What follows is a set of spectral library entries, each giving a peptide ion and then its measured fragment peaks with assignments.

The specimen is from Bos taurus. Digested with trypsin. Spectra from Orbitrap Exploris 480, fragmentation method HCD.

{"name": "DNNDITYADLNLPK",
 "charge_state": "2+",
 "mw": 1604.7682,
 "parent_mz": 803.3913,
 "mz": [110.071,120.081,126.055,129.102,130.086,136.076,138.055,138.066,144.066,147.113,173.056,175.119,178.134,185.056,186.076,186.124,195.077,200.139,201.123,202.082,204.087,204.134,206.129,212.067,213.051,215.139,217.133,223.155,227.102,228.134,229.094,230.077,237.124,244.165,245.128,247.144,251.150,272.124,272.172,319.161,326.170,327.093,332.162,343.160,344.120,357.248,359.203,360.228,396.202,414.214,424.109,425.093,432.245,441.137,442.120,459.147,471.292,489.233,527.212,529.237,546.292,570.299,584.379,588.304,648.310,659.279,659.373,668.282,670.327,676.308,678.309,684.342,699.403,770.441,777.362,791.395,794.886,811.365,818.408,830.435,834.378,844.374,931.495,933.505,948.422,972.968,1004.399,1034.552,1061.505,1078.556,1091.434,1147.640,1175.547,1193.581,1238.504,1335.558,1339.623,1356.643,1403.669,1469.727],
 "intensity": [1.000,0.193,0.094,0.298,0.095,0.220,0.086,0.097,0.062,0.174,0.071,0.122,0.093,0.058,0.054,0.064,0.123,0.069,0.071,0.076,0.081,0.339,0.062,0.069,0.064,0.065,0.388,0.883,0.101,0.127,0.052,0.349,0.052,0.332,0.187,0.094,0.972,0.068,0.143,0.205,0.107,0.090,0.096,0.088,0.104,0.080,0.063,0.089,0.225,0.096,0.078,0.115,0.110,0.061,0.189,0.319,0.088,0.096,0.058,0.129,0.142,0.283,0.079,0.065,0.062,0.090,0.079,0.505,0.064,0.071,0.074,0.104,0.088,0.175,0.063,0.076,0.059,0.057,0.102,0.138,0.053,0.164,0.106,0.204,0.151,0.078,0.194,0.429,0.108,0.131,0.640,0.094,0.090,0.138,0.268,0.501,0.068,0.468,0.055,0.101],
 "assignment": ["","","","y1-H2O","y1-NH3","immonium Y","","","","y1","","","","","","","","","","a2","","","","b2-H2O","b2-NH3","","","","","","","b2","","y2","","","","","","","","b3-NH3","","internal-NDI","b3","y3","","","","","","","","b4-H2O","b4-NH3","b4","y4","","","","","","y5","","","","","","","","","","y6","y7","","","precursor-NH3(2+)","","","","","","","y8","","","b9-H2O","y9","","","","y10","","","","","","","",""]}
Estimated confidence: 99%

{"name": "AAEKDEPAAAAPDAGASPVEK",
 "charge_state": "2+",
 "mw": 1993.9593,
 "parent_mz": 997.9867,
 "mz": [115.086,129.102,130.086,143.081,147.076,147.113,169.133,197.128,204.087,240.134,244.129,258.145,272.124,276.155,289.150,311.171,326.171,329.182,343.140,355.161,361.149,373.171,375.224,382.208,400.218,412.183,422.204,434.170,444.209,454.266,466.192,472.276,481.204,484.201,497.235,499.214,502.215,511.251,515.246,533.238,541.260,555.238,559.309,570.251,573.253,586.282,594.288,612.297,616.294,626.277,630.348,641.291,644.289,665.324,670.301,683.340,687.369,695.335,715.328,723.334,741.341,754.370,758.404,784.381,793.383,794.368,812.381,824.380,855.422,862.426,865.408,873.432,880.417,883.415,893.390,926.455,927.451,936.438,952.475,954.453,970.484,988.985,1007.486,1025.488,1041.520,1112.557,1183.594,1205.581,1237.567,1254.633,1333.666,1351.685,1433.671,1436.671,1462.712,1480.730,1505.691,1523.700,1595.755,1719.825],
 "intensity": [0.054,0.623,0.035,0.127,0.031,0.069,0.069,0.053,0.031,0.381,0.030,0.197,0.101,0.171,0.036,0.080,0.086,0.037,0.030,0.083,0.038,0.151,0.034,0.083,0.079,0.057,0.032,0.049,0.033,0.045,0.034,0.664,0.040,0.072,0.193,0.103,0.066,0.029,0.403,0.066,0.035,0.053,0.280,0.036,0.039,0.032,0.040,0.057,0.122,0.131,0.066,0.031,0.790,0.037,0.051,0.049,0.178,0.043,0.050,0.040,0.078,0.070,0.356,0.031,0.034,0.051,0.114,0.049,0.046,0.115,0.053,0.036,0.092,0.213,0.034,0.045,0.056,0.041,0.064,0.209,0.919,0.070,0.050,0.321,0.398,0.367,0.196,0.034,0.066,0.107,0.051,1.000,0.033,0.046,0.082,0.125,0.052,0.085,0.168,0.030],
 "assignment": ["a2","y1-H2O","y1-NH3","b2","","y1","internal-PV-CO","internal-PV","","internal-PAA","a3","y2-H2O","b3","y2","","internal-PAAA","internal-PVE","internal-AEK","","internal-AAPD","","internal-EKD","y3","b4-H2O","b4","internal-PDAGA","","","internal-AEKD","y4-H2O","","y4","","","b5-H2O","internal-PDAGAS","internal-EKDE","","b5","","","","y5","","","","","","a6","b6-H2O","y6","","b6","","","","y7","","","b7-H2O","b7","","y8","a8","","b8-H2O","b8","","y9-H2O","y18(2+)","b9-H2O","y9","","b9","","a10","","b10-H2O","y10-H2O","b10","y10","precursor-H2O(2+)","b11-H2O","b11","y11","y12","y13","","b13","y14","y15-H2O","y15","","b16","y16-H2O","y16","b17-H2O","b17","y17","b19"]}
Estimated confidence: 99%